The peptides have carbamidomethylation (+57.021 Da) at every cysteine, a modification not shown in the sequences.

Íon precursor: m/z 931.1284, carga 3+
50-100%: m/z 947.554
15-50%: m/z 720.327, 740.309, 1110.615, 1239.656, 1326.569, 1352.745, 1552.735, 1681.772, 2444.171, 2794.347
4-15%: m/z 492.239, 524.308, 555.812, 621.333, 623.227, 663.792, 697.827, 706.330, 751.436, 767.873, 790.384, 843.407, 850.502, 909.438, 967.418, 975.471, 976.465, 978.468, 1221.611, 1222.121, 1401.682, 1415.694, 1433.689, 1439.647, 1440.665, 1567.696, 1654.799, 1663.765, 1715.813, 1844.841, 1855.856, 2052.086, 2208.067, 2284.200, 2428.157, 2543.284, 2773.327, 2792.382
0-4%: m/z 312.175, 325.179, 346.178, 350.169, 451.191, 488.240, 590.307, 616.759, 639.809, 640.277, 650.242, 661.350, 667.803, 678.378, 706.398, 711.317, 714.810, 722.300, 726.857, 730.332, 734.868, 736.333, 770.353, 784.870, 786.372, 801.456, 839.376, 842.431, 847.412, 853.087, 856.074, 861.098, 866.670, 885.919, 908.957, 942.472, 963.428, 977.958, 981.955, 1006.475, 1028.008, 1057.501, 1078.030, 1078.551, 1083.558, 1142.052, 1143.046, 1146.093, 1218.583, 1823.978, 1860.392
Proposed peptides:
* TFTCMVVEKDDILEYPVQVTIYK (prob. 99%)
Modifications: only the fixed ones
Precursor mass error: -8.1 ppm
Intensity explained: 55%
Assignments: y4 524.308 | y6 751.436 | y7 850.502 | y8 947.554 | y9 1110.615 | y9(2+) 555.812 | y10 1239.656 | y11 1352.745 | y15 1823.978 | y17 2052.086 | y20(2+) 1221.611 | y21 2543.284 | b3 350.169 | b6 740.309 | b7 839.376 | b11 1326.569 | b11(2+) 663.792 | b12 1439.647 | b12(2+) 720.327 | b13 1552.735 | b14 1681.772 | b15 1844.841 | b5-H2O 623.227 | b6-H2O 722.300 | b12-H2O(2+) 711.317 | b13-H2O(2+) 767.873 | b14-H2O 1663.765 | y20(2+) M+1 1222.121
Looks chimeric with: MTLPVIATHYLDNTNQWEAVGMQR (3+, m/z 930.12): b3 346.178 | y5 590.307 | y7 790.384 | y8 976.465

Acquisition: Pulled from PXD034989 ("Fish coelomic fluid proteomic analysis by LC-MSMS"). Proteolytic enzyme: trypsin. Note that the instrument was timsTOF Pro.